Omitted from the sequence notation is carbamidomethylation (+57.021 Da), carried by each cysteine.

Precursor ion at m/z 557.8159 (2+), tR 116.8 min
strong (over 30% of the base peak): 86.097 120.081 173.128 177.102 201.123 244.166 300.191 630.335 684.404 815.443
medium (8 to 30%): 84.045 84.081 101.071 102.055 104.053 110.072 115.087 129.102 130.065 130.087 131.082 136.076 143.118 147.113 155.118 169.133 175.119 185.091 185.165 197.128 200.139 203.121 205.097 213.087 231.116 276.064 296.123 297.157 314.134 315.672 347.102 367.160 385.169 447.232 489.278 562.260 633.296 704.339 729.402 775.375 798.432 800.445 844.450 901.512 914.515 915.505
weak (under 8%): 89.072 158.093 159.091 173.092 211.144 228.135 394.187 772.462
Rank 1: SLVMGAPAQLK, probability 0.90
Calculated monoisotopic mass: 1113.6216 Da | Explained intensity: 44% | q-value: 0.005 | Precursor neutral mass: 1113.617 Da | Order taken from the database: S1-L2, G5-L10
Fragment matches: immonium Q-NH3 (84.045) | immonium K-NH3 (84.081) | immonium L/I (86.097) | immonium Q (101.071) | immonium M (104.053) | y(1)-H2O (129.102) | y(1)-NH3 (130.087) | y(1) (147.113) | a(2) (173.128) | b(2) (201.123) | internal PAQ (297.157) | b(3) (300.191) | y(7) (684.404) | y(8) (815.443) | y(9) (914.515)

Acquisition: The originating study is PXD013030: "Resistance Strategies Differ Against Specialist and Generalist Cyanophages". The sample: organism: Synechococcus; treatment: cyanophage infection. enzyme=trypsin. Instrument: Q Exactive, HCD.